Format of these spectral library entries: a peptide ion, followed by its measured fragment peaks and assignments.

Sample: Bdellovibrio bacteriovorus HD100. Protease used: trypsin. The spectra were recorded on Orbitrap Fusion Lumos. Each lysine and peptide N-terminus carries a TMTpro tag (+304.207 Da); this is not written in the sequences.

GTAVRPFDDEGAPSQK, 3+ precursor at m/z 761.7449
226.822	1684
230.170	1214
233.179	541
305.215	597 [intact tag]
382.234	1425 [y4²⁺]
388.287	553
395.248	1264 [b5²⁺]
451.320	2028 [y1]
475.182	534 [internal PFDD]
534.323	644 [b3]
538.829	419
574.822	3033 [b8²⁺]
579.379	865 [y2]
583.828	351
596.344	382
602.326	608
603.329	621
606.337	656
608.343	647
632.335	4680 [b9²⁺]
633.392	988 [b4]
666.410	1258 [y3]
696.858	603 [b10²⁺]
725.369	903 [b11²⁺]
746.889	1214
755.739	838 [precursor-H2O³⁺]
763.462	4616 [y4]
772.463	1715 [b5-NH3]
809.412	402 [b13²⁺]
834.500	356 [y5]
852.930	357 [b14²⁺]
891.517	775 [y6]
916.959	576 [b15²⁺]
925.965	817
987.502	493
988.499	648
990.008	742
991.514	811
993.519	514
1020.566	1738 [y7]
1053.035	1288
1061.546	6800
1062.046	10000
1063.550	9389
1102.525	418
1103.529	646
1106.535	746
1108.544	363
1135.590	1203 [y8]
1148.636	1232 [b8]
1263.667	1111 [b9]
1392.705	484 [b10]
1449.721	514 [b11]
1492.768	1873 [a12]
1494.742	425 [y11]
1520.764	2603 [b12]
1704.849	354 [b14]
1832.906	407 [b15]
1850.911	361
1945.927	361
1960.945	1513
1962.948	1603
1968.974	2440
1972.980	1790
Confidence in the match: 99%

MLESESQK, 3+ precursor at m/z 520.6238
216.097	401
217.082	628
226.812	786
226.828	1833
230.170	583
281.188	605
281.679	676 [y2-NH3²⁺]
293.166	976
293.667	4570
299.061	1179
301.059	828
301.677	472
305.214	1245 [intact tag]
307.163	2297
307.664	10000
350.208	1200
363.705	1175
364.206	3740
388.287	806
406.751	774
408.260	657 [a1]
417.034	395
420.242	1115
436.254	4199 [b1]
451.319	7715 [y1]
476.260	687
477.262	2803
507.337	670
508.341	3462
522.357	515
549.338	3862 [b2]
562.351	1974 [y2-NH3]
579.378	1459 [y2]
580.364	542
586.326	1130
613.315	1081
614.321	5083
622.364	803
623.368	2993
649.384	328 [y3-NH3]
650.390	515 [a3]
666.409	2203 [y3]
677.379	404
678.380	4138 [b3]
717.409	353
721.431	684
722.435	2568
727.405	872
747.401	1924 [b4-H2O]
765.412	1881 [b4]
777.439	318 [y4-H2O]
797.366	586
835.515	676
866.457	620 [a5]
876.447	392 [b5-H2O]
883.482	627
894.457	948 [b5]
1267.938	172
Confidence in the match: 99%

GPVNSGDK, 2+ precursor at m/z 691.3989
218.849	460
224.463	497
226.812	2284
226.828	5184
230.170	1448
232.177	595
233.180	1066
247.166	460
257.003	448
284.742	458
305.214	2239 [intact tag]
362.236	3298 [b1]
376.253	729
388.289	1050
406.263	596
434.256	2637
451.319	3816 [y1]
521.011	477
530.363	1544 [a3]
533.327	1813
544.341	603
558.356	2912 [b3]
604.362	4184
623.370	1190 [y3]
663.401	3427
672.401	1748 [b4]
673.388	1354
676.277	539
682.889	766 [precursor-NH3²⁺]
710.402	1679 [y4]
745.226	449
745.369	573
759.431	1098 [b5]
824.441	2620 [y5]
853.211	490
859.437	547
860.432	553
931.477	3276 [b7]
995.497	534
1020.567	2110 [y7]
1077.590	1442
1149.626	1369
1152.637	1078
1191.627	550
1203.636	1247
1207.654	603
1220.657	6020
1221.655	10000
1224.662	8188
1226.675	2527
Confidence in the match: 98%

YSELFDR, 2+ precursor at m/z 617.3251
175.118	5031 [y1]
212.103	142
226.809	125
226.821	2023
230.170	349
232.175	142
233.179	167
263.102	199
273.119	759 [y2-NH3]
290.145	363 [y2]
305.213	606 [intact tag]
330.165	281 [internal SEL]
376.186	193 [internal LFD]
388.287	396
420.187	771 [y3-NH3]
420.238	148
428.176	142
437.213	424 [y3]
440.283	520 [a1]
451.319	412
468.277	826 [b1]
468.800	176
469.302	605
523.211	131
533.271	226 [y4-NH3]
537.298	176 [b2-H2O]
550.297	2102 [y4]
555.307	410 [b2]
574.386	178
589.432	144
596.312	176
608.319	513 [precursor-H2O²⁺]
609.305	186
656.356	470 [a3]
679.339	259 [y5]
682.381	158
682.885	800
684.351	3004 [b3]
718.403	938
732.327	122
745.338	128
766.367	665 [y6]
767.939	200
769.440	366 [a4]
779.392	159
797.434	2039 [b4]
899.393	381
902.404	220
904.412	281
916.517	184
929.434	266
944.504	480 [b5]
983.445	151
986.453	185
1055.483	1259
1059.525	1463 [b6]
1072.504	5581
1073.504	10000
1076.514	6070
1078.523	5694
1101.508	332
1102.502	852
1104.503	562
1106.519	275
Confidence in the match: 99%

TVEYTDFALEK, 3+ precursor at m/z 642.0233
120.081	5029 [imm. F]
136.075	2739 [imm. Y]
215.139	287
217.082	508 [internal TD]
226.815	870
226.831	594
230.170	394
235.107	609 [internal DF-CO]
247.107	775 [internal YT-H2O]
263.102	281 [internal DF]
265.118	334 [internal YT]
281.680	306 [y2-H2O²⁺]
305.214	661 [intact tag]
317.690	485
358.140	255
362.134	744 [internal YTD-H2O]
364.150	232 [internal TDF]
376.151	278
380.144	621 [internal YTD]
388.288	396
399.222	911
406.261	1289 [b1]
440.740	1860
449.745	735
451.319	6621 [y1]
487.320	276 [b2-H2O]
498.254	1059
504.328	115
505.330	2686 [b2]
507.262	181
509.189	156 [internal EYTD]
562.351	1458 [y2-H2O]
579.358	158
580.362	7798 [y2]
606.379	354 [a3]
633.374	224
634.372	10000 [b3]
657.423	154
693.446	3896 [y3]
705.405	105
746.474	232 [y4-H2O]
764.482	1257 [y4]
769.440	409 [a4]
779.424	201 [b4-H2O]
797.435	2903 [b4]
797.525	168
880.474	345 [b5-H2O]
898.481	668 [b5]
911.554	270 [y5]
970.477	109
995.500	376 [b6-H2O]
1012.512	178
1013.509	8643 [b6]
1026.581	105 [y6]
1132.582	175 [a7]
1155.873	101
1160.577	615 [b7]
1231.615	574 [b8]
Confidence in the match: 99%